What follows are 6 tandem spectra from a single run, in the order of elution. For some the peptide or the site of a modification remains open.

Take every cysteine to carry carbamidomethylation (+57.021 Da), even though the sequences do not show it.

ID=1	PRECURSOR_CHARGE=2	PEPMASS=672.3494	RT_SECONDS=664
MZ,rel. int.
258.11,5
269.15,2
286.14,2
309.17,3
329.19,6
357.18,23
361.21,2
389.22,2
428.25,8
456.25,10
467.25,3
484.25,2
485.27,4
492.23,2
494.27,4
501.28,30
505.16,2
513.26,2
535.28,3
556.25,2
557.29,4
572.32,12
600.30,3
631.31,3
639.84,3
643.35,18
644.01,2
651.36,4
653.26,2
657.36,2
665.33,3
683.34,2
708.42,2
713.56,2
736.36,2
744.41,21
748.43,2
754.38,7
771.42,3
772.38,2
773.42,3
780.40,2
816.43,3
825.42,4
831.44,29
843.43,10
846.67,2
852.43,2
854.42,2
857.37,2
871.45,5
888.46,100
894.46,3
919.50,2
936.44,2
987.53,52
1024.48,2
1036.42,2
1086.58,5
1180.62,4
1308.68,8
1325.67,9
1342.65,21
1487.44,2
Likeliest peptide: ADAVVGSTAAPTQR
Match confidence: very strong
Calculated monoisotopic mass: 1342.6841 Da
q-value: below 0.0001
Neutral mass: 1342.684 Da
Fragment matches: 501.28 (y(4)), 572.32 (y(5)), 643.35 (y(6)), 744.41 (y(7)), 831.44 (y(8)), 888.46 (y(9)), 987.53 (y(10)), 494.27 (y(10)^2), 1086.58 (y(11)), 258.11 (b(3)), 357.18 (b(4)), 456.25 (b(5)), 513.26 (b(6)), 600.30 (b(7)), 772.38 (b(9)), 843.43 (b(10)), 484.25 (y(4)-NH3), 535.28 (y(11)-NH3^2), 683.34 (b(8)-H2O), 754.38 (b(9)-H2O), 825.42 (b(10)-H2O), 329.19 (a(4)), 485.27 (a(6)), 286.14 (int(DAV))

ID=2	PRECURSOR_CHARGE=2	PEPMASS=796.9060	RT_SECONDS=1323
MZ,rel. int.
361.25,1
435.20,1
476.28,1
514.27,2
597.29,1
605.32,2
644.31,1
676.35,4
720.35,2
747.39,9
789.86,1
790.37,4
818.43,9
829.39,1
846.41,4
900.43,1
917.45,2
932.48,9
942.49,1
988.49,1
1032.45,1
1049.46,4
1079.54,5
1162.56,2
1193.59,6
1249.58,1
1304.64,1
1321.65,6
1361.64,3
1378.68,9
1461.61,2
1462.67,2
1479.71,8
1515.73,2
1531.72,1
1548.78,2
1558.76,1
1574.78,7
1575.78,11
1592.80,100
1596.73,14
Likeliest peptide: LTGQNFNAAAEDTLK
Match confidence: very strong
Calculated monoisotopic mass: 1591.7842 Da
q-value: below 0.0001
Neutral mass: 1591.797 Da
Fragment matches: 361.25 (y(3)), 476.28 (y(4)), 605.32 (y(5)), 676.35 (y(6)), 747.39 (y(7)), 818.43 (y(8)), 932.48 (y(9)), 1079.54 (y(10)), 1193.59 (y(11)), 597.29 (y(11)^2), 1321.65 (y(12)), 1378.68 (y(13)), 1479.71 (y(14)), 514.27 (b(5)), 846.41 (b(8)), 917.45 (b(9)), 988.49 (b(10)), 1304.64 (y(12)-NH3), 1361.64 (y(13)-NH3), 1462.67 (y(14)-NH3), 644.31 (b(6)-NH3), 829.39 (b(8)-NH3), 900.43 (b(9)-NH3), 1592.80 (precursor)

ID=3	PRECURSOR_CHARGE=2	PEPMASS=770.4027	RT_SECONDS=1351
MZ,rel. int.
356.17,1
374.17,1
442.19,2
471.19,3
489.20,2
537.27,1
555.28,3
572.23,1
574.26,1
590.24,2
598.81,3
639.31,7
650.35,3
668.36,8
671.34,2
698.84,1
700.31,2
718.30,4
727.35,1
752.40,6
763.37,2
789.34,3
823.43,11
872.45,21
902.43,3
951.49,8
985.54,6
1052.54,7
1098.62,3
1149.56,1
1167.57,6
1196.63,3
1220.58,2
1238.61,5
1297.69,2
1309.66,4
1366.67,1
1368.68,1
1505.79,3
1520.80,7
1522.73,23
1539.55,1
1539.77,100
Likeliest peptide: APDGTLIPAQSAVGDK
Match confidence: weak
Neutral mass: 1538.791 Da
Fragment matches: 872.45 (y(9)), 985.54 (y(10)), 1098.62 (y(11)), 555.28 (b(6)), 668.36 (b(7)), 537.27 (b(6)-H2O), 650.35 (b(7)-H2O)
Another precursor seems to contribute: SGSAADTQALSDYVR, 2+, precursor 770.87. Ions: 374.17 (b(5)), 489.20 (b(6)), 590.24 (b(7)), 639.31 (y(5)), 718.30 (b(8)), 752.40 (y(6)), 789.34 (b(9)), 823.43 (y(7)), 902.43 (b(10)), 951.49 (y(8)), 1052.54 (y(9)), 1167.57 (y(10)), 1238.61 (y(11))

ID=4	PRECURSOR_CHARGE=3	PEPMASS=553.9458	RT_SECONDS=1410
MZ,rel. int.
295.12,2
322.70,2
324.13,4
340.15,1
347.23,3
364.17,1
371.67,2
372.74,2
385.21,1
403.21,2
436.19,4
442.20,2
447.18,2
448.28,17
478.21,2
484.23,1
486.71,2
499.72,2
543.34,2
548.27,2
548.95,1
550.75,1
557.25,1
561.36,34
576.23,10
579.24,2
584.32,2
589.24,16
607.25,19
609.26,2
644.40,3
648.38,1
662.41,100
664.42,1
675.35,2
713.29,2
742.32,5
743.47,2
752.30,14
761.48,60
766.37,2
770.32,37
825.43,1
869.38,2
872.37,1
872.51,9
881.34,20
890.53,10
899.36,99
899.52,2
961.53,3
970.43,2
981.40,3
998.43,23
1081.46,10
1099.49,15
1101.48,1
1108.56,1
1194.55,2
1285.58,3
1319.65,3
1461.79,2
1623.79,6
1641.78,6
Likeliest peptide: EGHPGEYEVTLTSLK
Match confidence: very strong
Calculated monoisotopic mass: 1658.8152 Da
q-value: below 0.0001
Neutral mass: 1658.816 Da
Fragment matches: 347.23 (y(3)), 448.28 (y(4)), 561.36 (y(5)), 662.41 (y(6)), 761.48 (y(7)), 890.53 (y(8)), 324.13 (b(3)), 478.21 (b(5)), 607.25 (b(6)), 770.32 (b(7)), 899.36 (b(8)), 998.43 (b(9)), 499.72 (b(9)^2), 1099.49 (b(10)), 644.40 (y(6)-H2O), 322.70 (y(6)-H2O^2), 743.47 (y(7)-H2O), 872.51 (y(8)-H2O), 589.24 (b(6)-H2O), 295.12 (b(6)-H2O^2), 752.30 (b(7)-H2O), 881.34 (b(8)-H2O), 1081.46 (b(10)-H2O), 1194.55 (b(11)-H2O), 742.32 (a(7)), 970.43 (a(9)), 548.27 (precursor-NH3^3), 576.23 (int(PGEYE))

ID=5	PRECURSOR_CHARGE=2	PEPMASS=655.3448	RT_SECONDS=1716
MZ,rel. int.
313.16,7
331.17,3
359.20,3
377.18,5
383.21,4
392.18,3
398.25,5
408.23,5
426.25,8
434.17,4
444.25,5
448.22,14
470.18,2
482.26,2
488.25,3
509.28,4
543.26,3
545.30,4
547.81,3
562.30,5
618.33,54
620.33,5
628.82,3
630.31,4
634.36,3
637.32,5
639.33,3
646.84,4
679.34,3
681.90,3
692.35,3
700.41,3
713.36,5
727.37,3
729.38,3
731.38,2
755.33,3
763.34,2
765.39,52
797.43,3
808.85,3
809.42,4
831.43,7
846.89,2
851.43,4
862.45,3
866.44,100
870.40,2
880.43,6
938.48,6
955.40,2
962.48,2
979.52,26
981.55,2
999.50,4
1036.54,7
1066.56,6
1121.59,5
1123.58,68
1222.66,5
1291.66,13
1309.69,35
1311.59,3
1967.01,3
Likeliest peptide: SVGSITFGIASDR
Match confidence: very strong
Calculated monoisotopic mass: 1308.6674 Da
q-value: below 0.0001
Neutral mass: 1308.675 Da
Fragment matches: 377.18 (y(3)), 448.22 (y(4)), 618.33 (y(6)), 765.39 (y(7)), 866.44 (y(8)), 979.52 (y(9)), 1066.56 (y(10)), 1123.58 (y(11)), 562.30 (y(11)^2), 1222.66 (y(12)), 444.25 (b(5)), 545.30 (b(6)), 962.48 (y(9)-NH3), 731.38 (b(8)-H2O), 646.84 (precursor-NH3^2), 1309.69 (precursor), 359.20 (int(GSIT))

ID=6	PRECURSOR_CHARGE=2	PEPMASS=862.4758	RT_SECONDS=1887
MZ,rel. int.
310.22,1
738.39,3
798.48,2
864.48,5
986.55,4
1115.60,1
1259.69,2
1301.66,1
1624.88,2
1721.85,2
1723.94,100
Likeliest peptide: VPIIDAEPETTIGAAVK
Match confidence: strong
Calculated monoisotopic mass: 1722.9404 Da
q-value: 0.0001
Species: Phytophthora nicotianae
Neutral mass: 1722.937 Da
Fragment matches: 986.55 (y(10)), 1115.60 (y(11)), 1301.66 (y(13)), 1624.88 (y(16)), 310.22 (b(3)), 738.39 (b(7)), 1723.94 (precursor)

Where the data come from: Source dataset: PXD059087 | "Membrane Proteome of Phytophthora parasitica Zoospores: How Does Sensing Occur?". Sample organism: Phytophthora nicotianae. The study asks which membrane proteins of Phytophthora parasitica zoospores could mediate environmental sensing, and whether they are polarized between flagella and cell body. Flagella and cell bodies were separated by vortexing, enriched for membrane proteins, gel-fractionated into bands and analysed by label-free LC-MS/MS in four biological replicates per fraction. Experimental condition: material: zoospore flagella membrane fraction; time: zoospore stage; medium: V8 liquid medium, then 2% water agar for 7 days, zoospores released in water; extract: membrane-enriched (Mem-PER), SDS-PAGE gel band in-gel tryptic digest. The digestion used trypsin. Analysis was carried out on timsTOF Pro.